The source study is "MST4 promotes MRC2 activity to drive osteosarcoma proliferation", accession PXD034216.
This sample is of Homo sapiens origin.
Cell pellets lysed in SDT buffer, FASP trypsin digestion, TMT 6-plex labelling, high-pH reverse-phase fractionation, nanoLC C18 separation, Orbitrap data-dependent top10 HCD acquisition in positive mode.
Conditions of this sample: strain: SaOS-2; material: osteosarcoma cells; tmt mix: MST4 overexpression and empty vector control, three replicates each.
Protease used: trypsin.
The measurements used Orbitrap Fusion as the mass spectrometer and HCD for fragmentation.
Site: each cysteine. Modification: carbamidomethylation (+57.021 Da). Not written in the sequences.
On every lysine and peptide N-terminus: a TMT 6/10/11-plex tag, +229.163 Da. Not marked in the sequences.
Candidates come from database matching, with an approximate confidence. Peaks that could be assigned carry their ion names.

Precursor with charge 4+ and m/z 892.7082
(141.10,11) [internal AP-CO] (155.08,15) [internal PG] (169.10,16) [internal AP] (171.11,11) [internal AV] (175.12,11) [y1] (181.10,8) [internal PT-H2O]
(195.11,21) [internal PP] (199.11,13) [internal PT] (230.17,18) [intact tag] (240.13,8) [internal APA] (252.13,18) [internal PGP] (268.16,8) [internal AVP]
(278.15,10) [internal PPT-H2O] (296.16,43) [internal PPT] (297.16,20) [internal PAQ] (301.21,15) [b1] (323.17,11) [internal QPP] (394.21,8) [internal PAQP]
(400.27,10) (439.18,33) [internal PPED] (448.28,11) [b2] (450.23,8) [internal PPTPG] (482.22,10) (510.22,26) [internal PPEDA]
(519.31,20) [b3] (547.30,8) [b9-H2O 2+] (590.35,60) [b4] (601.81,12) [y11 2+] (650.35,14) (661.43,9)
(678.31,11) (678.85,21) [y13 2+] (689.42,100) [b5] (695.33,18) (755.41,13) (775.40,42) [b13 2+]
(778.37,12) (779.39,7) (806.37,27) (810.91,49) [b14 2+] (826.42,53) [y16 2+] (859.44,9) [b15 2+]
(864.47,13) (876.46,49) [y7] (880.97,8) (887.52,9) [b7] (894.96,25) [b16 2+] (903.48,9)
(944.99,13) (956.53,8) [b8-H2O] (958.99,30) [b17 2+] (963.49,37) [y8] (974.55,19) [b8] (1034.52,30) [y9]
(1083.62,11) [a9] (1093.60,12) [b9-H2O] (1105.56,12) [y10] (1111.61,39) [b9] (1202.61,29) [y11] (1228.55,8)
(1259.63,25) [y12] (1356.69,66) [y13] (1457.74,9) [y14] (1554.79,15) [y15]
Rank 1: AFAAVPTSHPPEDAPAQPPTPGPAASPEQLSFR, 99%
PTMs: only the fixed ones; Formula: C158[13C]4H244N41[15N]O49; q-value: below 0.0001; From protein: Protein scribble homolog (SCRIB, Q14160)